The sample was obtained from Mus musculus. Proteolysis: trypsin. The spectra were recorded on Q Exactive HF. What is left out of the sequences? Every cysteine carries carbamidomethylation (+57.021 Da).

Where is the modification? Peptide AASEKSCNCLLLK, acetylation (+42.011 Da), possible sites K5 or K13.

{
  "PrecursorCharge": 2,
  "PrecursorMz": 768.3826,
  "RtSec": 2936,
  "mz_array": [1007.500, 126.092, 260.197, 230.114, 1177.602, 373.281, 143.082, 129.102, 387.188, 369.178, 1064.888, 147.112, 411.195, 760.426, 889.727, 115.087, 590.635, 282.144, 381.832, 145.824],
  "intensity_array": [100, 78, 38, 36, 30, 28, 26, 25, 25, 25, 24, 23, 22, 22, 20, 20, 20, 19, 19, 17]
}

Assigned site K5: AASEK[+42.0106]SCNCLLLK. K5 accounts for y2 at 260.197, y3 at 373.281 and y8 at 1007.500, which K13 cannot do.

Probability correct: 0.99
Peak labels: y8 1007.500, K(ac)-NH3 immonium 126.092, y2 260.197, b3 230.114, y9 1177.602, y3 373.281, b2 143.082, y1-H2O 129.102, internal SEK[+42.0106] 387.188, internal SEK[+42.0106]-H2O 369.178, y1 147.112, y6 760.426, a2 115.087